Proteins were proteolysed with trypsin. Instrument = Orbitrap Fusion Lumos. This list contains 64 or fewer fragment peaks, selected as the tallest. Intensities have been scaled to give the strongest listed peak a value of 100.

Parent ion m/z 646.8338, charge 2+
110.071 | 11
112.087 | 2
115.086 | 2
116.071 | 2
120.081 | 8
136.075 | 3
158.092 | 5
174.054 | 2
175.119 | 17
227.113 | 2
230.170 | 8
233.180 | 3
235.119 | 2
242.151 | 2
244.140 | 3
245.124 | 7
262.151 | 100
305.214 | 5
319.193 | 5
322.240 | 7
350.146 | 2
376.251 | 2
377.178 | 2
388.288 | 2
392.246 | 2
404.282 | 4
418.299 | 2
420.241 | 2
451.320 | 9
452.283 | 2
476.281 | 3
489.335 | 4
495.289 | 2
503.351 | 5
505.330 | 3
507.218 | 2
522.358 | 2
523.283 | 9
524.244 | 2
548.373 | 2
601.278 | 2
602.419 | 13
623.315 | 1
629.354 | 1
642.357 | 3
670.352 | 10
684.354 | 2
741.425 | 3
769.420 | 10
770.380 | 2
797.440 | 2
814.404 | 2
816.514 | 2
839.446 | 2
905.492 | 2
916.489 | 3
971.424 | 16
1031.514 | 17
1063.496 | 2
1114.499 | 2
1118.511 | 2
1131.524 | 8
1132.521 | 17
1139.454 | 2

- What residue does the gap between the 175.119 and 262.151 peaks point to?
  Delta = 87.032; match: serine (S) (residue mass 87.032).

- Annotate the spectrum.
  175.12 is y1 | 262.15 is y2 | 377.18 is y3 | 524.24 is y4 | 623.32 is y5 | 770.38 is y6 | 523.28 is b1 | 670.35 is b2 | 769.42 is b3 | 916.49 is b4 | 1031.51 is b5 | 158.09 is y1-NH3 | 244.14 is y2-H2O | 245.12 is y2-NH3 | 507.22 is y4-NH3 | 495.29 is a1 | 642.36 is a2 | 741.43 is a3 | 112.09 is imm R-NH3 | 120.08 is imm F | 305.21 is tag ion

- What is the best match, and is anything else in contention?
  1. [TMTpro]-W[Dioxidation]FVFDSR, probability 90%

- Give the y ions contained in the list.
  y1, y2, y3, y4, y5 and y6.

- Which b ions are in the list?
  b1, b2, b3, b4 and b5.

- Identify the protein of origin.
  TBC1 domain family member 2B (Tbc1d2b, Q3U0J8), residues 57 to 63.